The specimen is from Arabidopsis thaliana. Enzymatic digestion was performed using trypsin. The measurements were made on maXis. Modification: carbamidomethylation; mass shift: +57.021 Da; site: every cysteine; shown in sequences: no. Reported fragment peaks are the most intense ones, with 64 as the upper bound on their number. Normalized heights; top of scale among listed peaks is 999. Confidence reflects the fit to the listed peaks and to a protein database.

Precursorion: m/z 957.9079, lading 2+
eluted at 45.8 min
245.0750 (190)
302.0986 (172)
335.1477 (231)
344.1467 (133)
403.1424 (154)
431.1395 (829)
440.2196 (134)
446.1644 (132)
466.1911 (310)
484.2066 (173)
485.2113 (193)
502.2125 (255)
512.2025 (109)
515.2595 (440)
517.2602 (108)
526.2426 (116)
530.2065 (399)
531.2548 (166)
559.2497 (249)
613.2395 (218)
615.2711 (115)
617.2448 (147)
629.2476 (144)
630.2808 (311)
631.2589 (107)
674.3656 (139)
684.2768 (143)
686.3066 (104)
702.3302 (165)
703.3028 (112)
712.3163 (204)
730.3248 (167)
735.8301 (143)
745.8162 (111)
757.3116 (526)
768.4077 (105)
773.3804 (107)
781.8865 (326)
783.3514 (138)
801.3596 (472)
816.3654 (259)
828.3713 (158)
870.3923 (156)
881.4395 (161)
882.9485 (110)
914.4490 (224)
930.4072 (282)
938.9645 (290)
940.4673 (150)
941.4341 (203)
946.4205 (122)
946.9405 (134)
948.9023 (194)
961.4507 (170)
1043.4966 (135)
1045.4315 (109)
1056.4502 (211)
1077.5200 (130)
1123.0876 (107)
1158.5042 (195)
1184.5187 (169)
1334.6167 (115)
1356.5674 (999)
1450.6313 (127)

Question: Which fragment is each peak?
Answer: {"335.1477": "y2+ +CR", "466.1911": "y3+ +M", "629.2476": "y4+ +Y", "757.3116": "y5+ +Q", "870.3923": "y6+ +I", "941.4341": "y7+ +A", "1056.4502": "y8+ +D", "1184.5187": "y9+ +Q", "1356.5674": "y11+ +GD", "828.3713": "y13++ +WL", "446.1644": "b4+", "559.2497": "b5+ +L", "1045.4315": "b10+", "1158.5042": "b11+ +I", "531.2548": "a5+", "948.9023": "p-H2O++"}

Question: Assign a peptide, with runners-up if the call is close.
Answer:
#1 GSDWLGDQDAIQYMCR (99%)

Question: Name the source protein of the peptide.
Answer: Succinate dehydrogenase [ubiquinone] flavoprotein subunit 1, mitochondrial (SDH1-1, O82663), residues 117 to 132 (shared; other genes: 3).

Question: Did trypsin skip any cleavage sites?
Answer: Count: 0.

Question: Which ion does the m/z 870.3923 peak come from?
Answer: It is y6+ at m/z 870.3923: the last 6 residues (IQYMCR), charge 1+.

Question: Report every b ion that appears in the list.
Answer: b4, b5, b10 and b11.